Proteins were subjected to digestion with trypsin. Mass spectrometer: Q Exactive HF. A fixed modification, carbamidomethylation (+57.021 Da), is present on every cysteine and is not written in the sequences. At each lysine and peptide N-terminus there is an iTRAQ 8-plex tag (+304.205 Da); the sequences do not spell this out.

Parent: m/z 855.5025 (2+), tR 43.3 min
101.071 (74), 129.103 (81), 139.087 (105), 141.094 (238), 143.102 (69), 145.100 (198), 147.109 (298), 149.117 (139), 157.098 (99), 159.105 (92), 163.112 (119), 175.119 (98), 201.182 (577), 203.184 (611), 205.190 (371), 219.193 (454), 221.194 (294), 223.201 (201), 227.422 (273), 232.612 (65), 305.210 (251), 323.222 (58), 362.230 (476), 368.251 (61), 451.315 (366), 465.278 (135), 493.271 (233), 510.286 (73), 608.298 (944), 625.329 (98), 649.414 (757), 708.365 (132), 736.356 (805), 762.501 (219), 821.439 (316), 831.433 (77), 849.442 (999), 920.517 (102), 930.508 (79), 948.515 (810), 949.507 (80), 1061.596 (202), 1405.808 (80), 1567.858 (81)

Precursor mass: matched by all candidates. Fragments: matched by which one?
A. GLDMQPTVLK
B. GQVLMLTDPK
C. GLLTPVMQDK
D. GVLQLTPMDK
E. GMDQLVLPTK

E, sequence GMDQLVLPTK.

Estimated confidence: 0.99
Ions assigned: 101.071: Imm-Q | 305.210: cleaved tag | 362.230: b1 | 451.315: y1 | 465.278: a2 | 493.271: b2 | 608.298: b3 | 649.414: y3 | 708.365: a4 | 736.356: b4 | 762.501: y4 | 821.439: a5 | 831.433: b5-H2O | 849.442: b5 | 920.517: a6 | 930.508: b6-H2O | 948.515: b6 | 1061.596: b7